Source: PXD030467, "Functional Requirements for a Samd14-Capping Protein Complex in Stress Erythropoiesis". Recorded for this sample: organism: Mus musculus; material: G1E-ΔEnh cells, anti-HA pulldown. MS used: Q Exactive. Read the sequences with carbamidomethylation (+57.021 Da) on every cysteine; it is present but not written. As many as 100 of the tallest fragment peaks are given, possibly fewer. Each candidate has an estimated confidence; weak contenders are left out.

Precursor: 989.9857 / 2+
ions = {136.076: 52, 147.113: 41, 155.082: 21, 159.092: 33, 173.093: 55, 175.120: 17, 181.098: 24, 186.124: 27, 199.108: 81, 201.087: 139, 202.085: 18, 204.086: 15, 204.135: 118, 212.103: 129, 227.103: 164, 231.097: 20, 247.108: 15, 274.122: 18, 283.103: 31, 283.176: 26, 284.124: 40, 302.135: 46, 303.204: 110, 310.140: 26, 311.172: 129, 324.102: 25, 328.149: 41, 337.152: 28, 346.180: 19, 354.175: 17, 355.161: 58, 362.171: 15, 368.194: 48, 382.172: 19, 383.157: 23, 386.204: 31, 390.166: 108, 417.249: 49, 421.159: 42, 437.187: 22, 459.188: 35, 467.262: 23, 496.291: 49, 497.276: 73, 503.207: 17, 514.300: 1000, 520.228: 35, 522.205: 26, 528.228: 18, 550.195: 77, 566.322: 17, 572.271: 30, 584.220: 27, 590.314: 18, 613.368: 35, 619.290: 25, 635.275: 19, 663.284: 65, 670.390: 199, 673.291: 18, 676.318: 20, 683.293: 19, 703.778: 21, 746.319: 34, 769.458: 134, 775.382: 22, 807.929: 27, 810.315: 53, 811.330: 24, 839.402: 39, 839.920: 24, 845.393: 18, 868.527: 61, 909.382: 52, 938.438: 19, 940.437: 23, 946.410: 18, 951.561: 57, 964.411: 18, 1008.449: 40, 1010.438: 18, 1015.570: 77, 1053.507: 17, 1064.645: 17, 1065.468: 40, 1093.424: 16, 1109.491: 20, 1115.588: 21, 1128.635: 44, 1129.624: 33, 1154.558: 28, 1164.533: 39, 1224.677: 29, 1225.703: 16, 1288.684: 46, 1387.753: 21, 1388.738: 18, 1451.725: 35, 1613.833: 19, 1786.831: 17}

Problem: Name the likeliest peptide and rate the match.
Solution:
1. AETPEYCIM[Oxidation]VVGVPNVGK | 0.99

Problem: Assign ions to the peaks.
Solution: immonium Y = 136.08, y1 = 147.11, a2 = 173.09, internal TP-H2O = 181.10, y2-H2O = 186.12, internal TP = 199.11, b2 = 201.09, y2 = 204.14, internal PN = 212.10, internal PE = 227.10, internal ET = 231.10, internal M[Oxidation]V = 247.11, internal CI = 274.12, b3-H2O = 284.12, b3 = 302.14, y3 = 303.20, internal ETP-H2O = 310.14, internal VPN = 311.17, internal YC = 324.10, internal ETP = 328.15, internal M[Oxidation]VV = 346.18, internal GVPN = 368.19, internal PEY = 390.17, y4 = 417.25, internal CIM[Oxidation] = 421.16, internal YCI = 437.19, y5-NH3 = 497.28, y5 = 514.30, internal CIM[Oxidation]V = 520.23, b5 = 528.23, internal PEYC = 550.20, internal YCIM[Oxidation] = 584.22, y6 = 613.37, internal PEYCI = 663.28, y7 = 670.39, b6-H2O = 673.29, y8 = 769.46, internal PEYCIM[Oxidation] = 810.32, internal PEYCIM[Oxidation] 13C = 811.33, y9 = 868.53, y10-CH4SO = 951.56, b8 = 964.41, y10 = 1015.57, y11-CH4SO = 1064.65, y12-CH4SO = 1224.68, y12 = 1288.68, y13-CH4SO = 1387.75, y13-CH4SO 13C = 1388.74, y15-CH4SO = 1613.83

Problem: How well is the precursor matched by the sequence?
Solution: The deviation from the calculated m/z of 989.9843 is +1.4 ppm.

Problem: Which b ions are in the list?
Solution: b2, b3, b5 and b8.